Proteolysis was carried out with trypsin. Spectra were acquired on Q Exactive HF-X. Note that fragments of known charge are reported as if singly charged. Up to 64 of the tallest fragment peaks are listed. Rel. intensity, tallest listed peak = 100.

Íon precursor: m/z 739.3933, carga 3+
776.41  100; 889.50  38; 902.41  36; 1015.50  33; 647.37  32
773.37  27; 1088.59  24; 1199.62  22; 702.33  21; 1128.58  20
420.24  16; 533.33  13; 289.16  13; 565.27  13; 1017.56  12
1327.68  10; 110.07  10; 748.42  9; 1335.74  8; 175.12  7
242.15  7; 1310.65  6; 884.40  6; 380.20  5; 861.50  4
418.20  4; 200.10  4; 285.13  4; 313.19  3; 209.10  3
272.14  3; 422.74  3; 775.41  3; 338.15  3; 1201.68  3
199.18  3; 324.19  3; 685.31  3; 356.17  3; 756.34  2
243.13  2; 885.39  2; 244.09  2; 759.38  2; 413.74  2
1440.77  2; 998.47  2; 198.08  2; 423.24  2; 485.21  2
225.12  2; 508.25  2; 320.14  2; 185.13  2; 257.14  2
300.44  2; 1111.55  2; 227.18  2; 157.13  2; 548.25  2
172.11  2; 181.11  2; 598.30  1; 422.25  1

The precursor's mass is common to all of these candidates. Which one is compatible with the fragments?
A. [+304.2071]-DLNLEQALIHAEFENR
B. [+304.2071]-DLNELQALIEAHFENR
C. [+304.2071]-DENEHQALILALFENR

B fits best. The number of matched b and y ions is 17 for A, 21 for B and 5 for C.

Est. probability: 0.99
Peak labels: y1 175.12 | y2 289.16 | y3 418.20 | y4 565.27 | y5 702.33 | y6 773.37 | y7 902.41 | y8 1015.50 | y8²⁺ 508.25 | y9 1128.58 | y10 1199.62 | y11 1327.68 | y12 1440.77 | b1 420.24 | b2 533.33 | b3 647.37 | b4 776.41 | b5 889.50 | b6 1017.56 | b7 1088.59 | b8 1201.68 | y2-NH3 272.14 | y4-NH3 548.25 | y5-NH3 685.31 | y6-NH3 756.34 | y7-H2O 884.40 | y7-NH3 885.39 | y8-NH3 998.47 | y9-NH3 1111.55 | y11-NH3 1310.65 | b4-NH3 759.38 | a4 748.42 | a5 861.50 | AL-CO internal 157.13 | QA-CO internal 172.11 | AH-CO internal 181.11 | AL internal 185.13 | LI-CO internal 199.18 | QA internal 200.10 | AH internal 209.10 | EL-H2O internal 225.12 | LI internal 227.18 | LQ internal 242.15 | EL internal 243.13 | NE internal 244.09 | HF-CO internal 257.14 | HF internal 285.13 | LQA internal 313.19 | EAH-H2O internal 320.14 | EAH internal 338.15 | AHF internal 356.17 | EAHF internal 485.21 | immonium H 110.07